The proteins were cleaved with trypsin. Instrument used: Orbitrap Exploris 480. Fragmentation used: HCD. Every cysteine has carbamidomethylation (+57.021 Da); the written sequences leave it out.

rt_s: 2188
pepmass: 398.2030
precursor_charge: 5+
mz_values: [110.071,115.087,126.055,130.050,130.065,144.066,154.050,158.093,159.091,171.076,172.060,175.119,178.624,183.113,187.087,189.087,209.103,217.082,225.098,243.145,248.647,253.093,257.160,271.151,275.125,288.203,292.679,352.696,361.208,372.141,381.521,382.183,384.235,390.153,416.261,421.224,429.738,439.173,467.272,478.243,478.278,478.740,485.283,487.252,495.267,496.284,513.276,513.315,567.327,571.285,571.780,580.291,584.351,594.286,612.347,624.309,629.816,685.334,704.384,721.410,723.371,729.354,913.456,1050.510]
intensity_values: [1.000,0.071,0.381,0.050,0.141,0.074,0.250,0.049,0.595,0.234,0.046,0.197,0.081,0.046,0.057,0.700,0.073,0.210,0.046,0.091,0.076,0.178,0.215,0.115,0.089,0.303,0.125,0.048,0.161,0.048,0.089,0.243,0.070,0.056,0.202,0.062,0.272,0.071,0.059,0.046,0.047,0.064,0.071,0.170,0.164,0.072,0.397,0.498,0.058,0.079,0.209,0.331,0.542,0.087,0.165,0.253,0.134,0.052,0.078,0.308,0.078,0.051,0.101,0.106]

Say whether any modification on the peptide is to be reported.
None to report.

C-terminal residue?
The residue is arginine (R).

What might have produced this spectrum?
- SEGGRIEVWDHHAPQLR (0.99)

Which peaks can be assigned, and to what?
- 175.119: y(1)+
- 288.203: y(2)+
- 416.261: y(3)+
- 513.315: y(4)+
- 257.160: y(4)++
- 584.351: y(5)+
- 292.679: y(5)++
- 721.410: y(6)+
- 361.208: y(6)++
- 429.738: y(7)++
- 487.252: y(8)++
- 580.291: y(9)++
- 217.082: b(2)+
- 729.354: b(7)+
- 158.093: y(1)-NH3+
- 496.284: y(4)-NH3+
- 248.647: y(4)-NH3++
- 567.327: y(5)-NH3+
- 704.384: y(6)-NH3+
- 352.696: y(6)-NH3++
- 421.224: y(7)-NH3++
- 478.243: y(8)-H2O++
- 478.740: y(8)-NH3++
- 571.285: y(9)-H2O++
- 571.780: y(9)-NH3++
- 189.087: a(2)+
- 209.103: internal HA
- 225.098: internal DH-CO
- 253.093: internal DH
- 271.151: internal GGR
- 275.125: internal HH
- 384.235: internal GGRI
- 390.153: internal DHH
- 439.173: internal WDH
- 110.071: imm. H
- 159.091: imm. W

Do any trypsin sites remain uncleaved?
The missed-cleavage count is 1, with no cut after R5.

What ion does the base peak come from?
m/z 110.071 corresponds to imm. H, i.e. the immonium ion of histidine.